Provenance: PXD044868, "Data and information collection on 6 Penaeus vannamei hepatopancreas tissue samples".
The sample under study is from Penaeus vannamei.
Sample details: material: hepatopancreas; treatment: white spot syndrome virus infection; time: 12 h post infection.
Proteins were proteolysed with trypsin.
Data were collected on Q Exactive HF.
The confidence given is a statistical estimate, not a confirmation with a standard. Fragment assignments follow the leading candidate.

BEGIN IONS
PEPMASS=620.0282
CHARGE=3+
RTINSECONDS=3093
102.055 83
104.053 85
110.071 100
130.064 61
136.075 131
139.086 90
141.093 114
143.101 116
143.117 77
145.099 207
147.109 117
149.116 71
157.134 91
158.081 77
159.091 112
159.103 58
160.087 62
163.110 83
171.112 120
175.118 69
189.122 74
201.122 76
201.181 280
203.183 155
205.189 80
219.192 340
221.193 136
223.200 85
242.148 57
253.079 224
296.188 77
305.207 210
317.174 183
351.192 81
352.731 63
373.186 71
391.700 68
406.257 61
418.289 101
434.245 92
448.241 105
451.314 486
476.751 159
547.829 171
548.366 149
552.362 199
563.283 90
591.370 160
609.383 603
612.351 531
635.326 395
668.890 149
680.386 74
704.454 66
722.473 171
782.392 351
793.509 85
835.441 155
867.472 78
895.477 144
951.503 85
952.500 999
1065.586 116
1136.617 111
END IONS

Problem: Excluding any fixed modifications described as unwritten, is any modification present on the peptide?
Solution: Yes, namely an iTRAQ 8-plex tag on the N-terminus and an iTRAQ 8-plex tag on K12.

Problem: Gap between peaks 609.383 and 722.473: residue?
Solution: The gap equals 113.090 and corresponds to leucine or isoleucine (L/I), which has a residue mass of 113.084.

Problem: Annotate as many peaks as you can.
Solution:
451.314 y1 +K[iTRAQ8plex]
552.362 y2 +T
609.383 y3 +G
722.473 y4 +L
793.509 y5 +A
406.257 b1 +[iTRAQ8plex]-T
635.326 b3 +ND
782.392 b4 +F
895.477 b5 +L
952.500 b6 +G
1065.586 b7 +I
1136.617 b8 +A
591.370 y3-18
296.188 y3-18(2+)
704.454 y4-18
352.731 y4-18(2+)
143.117 int LG-28
171.112 int LG
242.148 int GIA

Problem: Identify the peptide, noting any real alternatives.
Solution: [iTRAQ8plex]-TNDFLGIALGTK[iTRAQ8plex]
Probability correct: 0.90
Close rivals: nothing close

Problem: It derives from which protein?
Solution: Endothelin-converting enzyme 1 (C7M84_021305, A0A3R7LPK0), residues 466 to 477 (not unique: other genes encoding it, 1).

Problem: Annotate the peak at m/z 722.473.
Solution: m/z 722.473 is labelled y4, which refers to the last 4 residues (LGTK), charge 1+.

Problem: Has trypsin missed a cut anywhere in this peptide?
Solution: No missed sites.

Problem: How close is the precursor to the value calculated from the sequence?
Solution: By calculation the m/z is 620.0347, which means an error of -10.4 ppm.